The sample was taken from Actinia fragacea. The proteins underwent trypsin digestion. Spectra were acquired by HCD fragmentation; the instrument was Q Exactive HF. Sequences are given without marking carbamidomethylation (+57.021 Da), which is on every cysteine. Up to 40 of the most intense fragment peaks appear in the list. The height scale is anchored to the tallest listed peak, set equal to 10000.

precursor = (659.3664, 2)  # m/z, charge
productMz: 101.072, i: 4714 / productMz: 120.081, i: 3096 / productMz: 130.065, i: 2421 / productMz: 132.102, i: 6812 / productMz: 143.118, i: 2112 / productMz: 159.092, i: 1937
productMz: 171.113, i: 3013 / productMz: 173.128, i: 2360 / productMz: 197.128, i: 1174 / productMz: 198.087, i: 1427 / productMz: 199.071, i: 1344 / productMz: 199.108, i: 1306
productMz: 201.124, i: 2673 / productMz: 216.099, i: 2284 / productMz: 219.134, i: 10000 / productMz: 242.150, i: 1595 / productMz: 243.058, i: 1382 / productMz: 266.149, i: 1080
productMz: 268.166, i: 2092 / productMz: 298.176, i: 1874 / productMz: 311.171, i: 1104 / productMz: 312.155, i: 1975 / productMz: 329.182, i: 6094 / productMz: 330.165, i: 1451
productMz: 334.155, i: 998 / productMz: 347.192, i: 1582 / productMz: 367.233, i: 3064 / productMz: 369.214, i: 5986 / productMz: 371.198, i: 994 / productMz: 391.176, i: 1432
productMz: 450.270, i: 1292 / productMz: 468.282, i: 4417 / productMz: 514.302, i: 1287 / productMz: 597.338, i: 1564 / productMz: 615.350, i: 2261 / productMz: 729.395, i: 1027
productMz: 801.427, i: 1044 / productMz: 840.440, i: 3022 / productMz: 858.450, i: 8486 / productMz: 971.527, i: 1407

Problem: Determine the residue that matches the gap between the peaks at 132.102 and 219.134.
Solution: Difference 87.032, in line with serine (S) (residue mass 87.032).

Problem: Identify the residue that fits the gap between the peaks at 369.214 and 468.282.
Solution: For a gap of 99.068, the match is valine (V), with residue mass 99.068.

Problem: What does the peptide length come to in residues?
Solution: Number of residues: 12.

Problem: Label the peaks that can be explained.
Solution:
* 132.102 = y1+
* 219.134 = y2+
* 347.192 = y3+
* 199.108 = b2+
* 298.176 = b3+
* 369.214 = b4+
* 468.282 = b5+
* 615.350 = b6+
* 801.427 = b7+
* 858.450 = b8+
* 971.527 = b9+
* 201.124 = y2-H2O+
* 329.182 = y3-H2O+
* 330.165 = y3-NH3+
* 450.270 = b5-H2O+
* 597.338 = b6-H2O+
* 840.440 = b8-H2O+
* 171.113 = a2+
* 197.128 = internal-PV
* 198.087 = internal-QS-H2O
* 216.099 = internal-QS
* 242.150 = internal-IQ
* 268.166 = internal-PVA
* 334.155 = internal-FW
* 367.233 = internal-PVAV
* 391.176 = internal-FWG
* 514.302 = internal-PVAVF
* 101.072 = imm Q
* 120.081 = imm F
* 159.092 = imm W

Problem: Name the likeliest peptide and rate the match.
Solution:
1. TPVAVFWGIQSL (confidence 99%)

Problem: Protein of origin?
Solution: beta-N-acetylhexosaminidase (LOC116300351, A0A6P8IF06, Actinia tenebrosa), residues 303 to 314.